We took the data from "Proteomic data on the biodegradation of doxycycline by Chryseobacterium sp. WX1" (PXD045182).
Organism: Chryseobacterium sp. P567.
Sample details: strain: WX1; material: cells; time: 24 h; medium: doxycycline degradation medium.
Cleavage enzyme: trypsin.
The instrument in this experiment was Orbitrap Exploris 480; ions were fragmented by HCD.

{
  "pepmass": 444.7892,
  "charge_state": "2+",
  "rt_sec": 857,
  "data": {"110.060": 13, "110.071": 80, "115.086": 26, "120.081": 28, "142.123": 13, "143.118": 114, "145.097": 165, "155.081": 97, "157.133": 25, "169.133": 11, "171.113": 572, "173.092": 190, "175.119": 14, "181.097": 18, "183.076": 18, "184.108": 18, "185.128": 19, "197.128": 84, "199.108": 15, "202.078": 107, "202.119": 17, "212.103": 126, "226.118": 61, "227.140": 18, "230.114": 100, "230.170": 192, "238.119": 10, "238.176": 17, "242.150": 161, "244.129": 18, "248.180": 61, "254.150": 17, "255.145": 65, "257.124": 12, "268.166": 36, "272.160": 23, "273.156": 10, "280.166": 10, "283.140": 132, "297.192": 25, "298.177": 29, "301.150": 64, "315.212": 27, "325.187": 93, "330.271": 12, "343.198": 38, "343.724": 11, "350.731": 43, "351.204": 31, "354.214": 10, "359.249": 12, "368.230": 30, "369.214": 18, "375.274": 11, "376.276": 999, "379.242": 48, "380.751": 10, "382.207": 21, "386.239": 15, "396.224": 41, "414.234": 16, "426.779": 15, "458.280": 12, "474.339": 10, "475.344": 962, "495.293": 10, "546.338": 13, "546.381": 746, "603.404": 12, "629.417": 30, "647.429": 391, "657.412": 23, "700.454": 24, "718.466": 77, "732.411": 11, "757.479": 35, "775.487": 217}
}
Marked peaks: y1 376.276, y2 475.344, y3 546.381, y4 647.429, y5 718.466, y6 775.487, b2 171.113, b3 242.150, b4 343.198, b5 414.234, y1-NH3 359.249, y4-H2O 629.417, y4-H2O++ 315.212, y5-H2O 700.454, y5-H2O++ 350.731, y6-H2O 757.479, y6-H2O++ 379.242, b4-H2O 325.187, b5-H2O 396.224, b6-H2O 495.293, a2 143.118, a5 386.239, int AT-CO 145.097, int AT-H2O 155.081, int AT 173.092, int GAT-H2O 212.103, int ATA-H2O 226.118, int GAT 230.114, int ATA 244.129, int TAV-H2O 254.150, int TAV 272.160, int GATA 301.150, cleaved tag 230.170
Peptide matches:
- LGATAVK(tmt), probability 99%
Modifications: a TMT 6/10/11-plex tag on K7 | Chemical formula: C37[13C]4H74N9[15N]O11 | Theoretical neutral mass: 887.5643 Da | Explained intensity: 83% | Bonds covered: 6 of 6 | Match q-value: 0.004 | Measured neutral mass: 887.564 Da | Order not fixed by the main ion series: none